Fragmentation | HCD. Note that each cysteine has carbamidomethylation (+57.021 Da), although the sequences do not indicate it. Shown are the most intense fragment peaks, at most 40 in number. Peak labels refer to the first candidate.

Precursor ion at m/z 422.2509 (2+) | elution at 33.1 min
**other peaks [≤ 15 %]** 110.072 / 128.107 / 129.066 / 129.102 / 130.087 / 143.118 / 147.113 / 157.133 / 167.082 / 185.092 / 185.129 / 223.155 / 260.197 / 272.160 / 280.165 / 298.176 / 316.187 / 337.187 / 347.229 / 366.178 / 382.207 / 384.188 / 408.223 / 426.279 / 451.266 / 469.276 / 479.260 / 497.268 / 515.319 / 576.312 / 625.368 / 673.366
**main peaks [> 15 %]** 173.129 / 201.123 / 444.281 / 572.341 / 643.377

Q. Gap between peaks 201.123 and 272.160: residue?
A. A gap of 71.037 fits alanine (A), residue mass 71.037.

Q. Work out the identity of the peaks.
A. {"147.113": "y1", "260.197": "y2", "347.229": "y3", "444.281": "y4", "515.319": "y5", "572.341": "y6", "643.377": "y7", "201.123": "b2", "272.160": "b3", "497.268": "b6", "129.102": "y1-H2O", "130.087": "y1-NH3", "625.368": "y7-H2O", "382.207": "b5-H2O", "479.260": "b6-H2O", "173.129": "a2", "469.276": "a6", "129.066": "AG internal", "157.133": "LA-CO internal", "167.082": "PS-H2O internal", "185.092": "PS internal", "185.129": "LA internal", "280.165": "PSL-H2O internal", "298.176": "PSL internal"}

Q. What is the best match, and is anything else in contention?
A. SLAGAPSLK (prob. 0.99)

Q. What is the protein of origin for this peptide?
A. Centrosomal protein 43 (CEP43, O95684), residues 295 to 303.

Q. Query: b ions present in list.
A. b2, b3 and b6.

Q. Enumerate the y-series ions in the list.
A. y1, y2, y3, y4, y5, y6 and y7.

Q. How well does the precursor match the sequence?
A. Expected m/z 422.2504; deviation +1.3 ppm.